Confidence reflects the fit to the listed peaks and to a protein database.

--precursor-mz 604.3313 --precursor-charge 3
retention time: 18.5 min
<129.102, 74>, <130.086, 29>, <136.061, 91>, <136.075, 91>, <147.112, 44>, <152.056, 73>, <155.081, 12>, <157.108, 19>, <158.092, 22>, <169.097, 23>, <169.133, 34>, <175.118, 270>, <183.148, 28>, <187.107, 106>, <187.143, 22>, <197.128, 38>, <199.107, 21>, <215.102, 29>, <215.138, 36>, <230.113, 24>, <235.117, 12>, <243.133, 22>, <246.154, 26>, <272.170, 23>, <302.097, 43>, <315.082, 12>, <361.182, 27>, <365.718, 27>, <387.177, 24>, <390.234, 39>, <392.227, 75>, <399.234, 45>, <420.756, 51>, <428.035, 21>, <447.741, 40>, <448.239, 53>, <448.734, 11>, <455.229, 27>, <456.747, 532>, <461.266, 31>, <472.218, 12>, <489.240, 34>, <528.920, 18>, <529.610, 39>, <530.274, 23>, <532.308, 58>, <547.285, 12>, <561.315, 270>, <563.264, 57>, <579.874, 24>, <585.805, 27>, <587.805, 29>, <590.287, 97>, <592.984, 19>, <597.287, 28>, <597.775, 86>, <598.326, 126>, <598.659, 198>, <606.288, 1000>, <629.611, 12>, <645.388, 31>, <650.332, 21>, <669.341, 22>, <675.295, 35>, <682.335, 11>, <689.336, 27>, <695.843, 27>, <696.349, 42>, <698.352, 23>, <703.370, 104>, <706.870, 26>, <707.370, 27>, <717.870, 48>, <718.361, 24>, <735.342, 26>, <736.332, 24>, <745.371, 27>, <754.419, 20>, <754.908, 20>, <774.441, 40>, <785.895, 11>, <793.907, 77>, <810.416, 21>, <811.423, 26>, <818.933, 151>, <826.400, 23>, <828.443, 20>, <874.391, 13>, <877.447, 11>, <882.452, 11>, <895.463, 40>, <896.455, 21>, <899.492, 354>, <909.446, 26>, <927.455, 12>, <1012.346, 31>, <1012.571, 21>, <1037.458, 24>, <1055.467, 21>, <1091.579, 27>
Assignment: EIRLERDPVITQADR [65%]; or ELRLERDPVITQADR [35%]
Mass alone cannot separate the I and L versions.
Peak assignments (top candidate): 157.108 -> y1-18, 158.092 -> y1-17, 175.118 -> y1, 215.138 -> a2, 243.133 -> b2, 361.182 -> y3, 399.234 -> b3, 447.741 -> b7-18^2+, 456.747 -> b7^2+, 472.218 -> y4-17, 489.240 -> y4, 561.315 -> y14^3+, 590.287 -> y5, 598.326 -> parent-18^3+, 598.659 -> parent-17^3+, 650.332 -> y11^2+, 703.370 -> y6, 706.870 -> y12^2+, 707.370 -> y12^2+ isotope, 810.416 -> b14-17^2+, 818.933 -> b14^2+, 895.463 -> b7-17, 899.492 -> y8, 1091.579 -> b9-17

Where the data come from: Sample species: Caulobacter vibrioides NA1000. The study examines three hipBA toxin-antitoxin modules in Caulobacter crescentus and their role in antibiotic persistence and phosphorylation of aminoacyl-tRNA synthetases. These runs are an initial phosphoproteome of unstressed wild-type NA1000 in exponential growth, analysed as strong cation exchange fractions enriched for phosphopeptides. Conditions of this sample: strain: NA1000; material: cells; genotype: wild type; time: exponential phase; medium: PYE; extract: SCX fraction, IMAC phosphopeptide enrichment. Digestion enzyme: trypsin. Instrument = Q Exactive; fragmentation = HCD.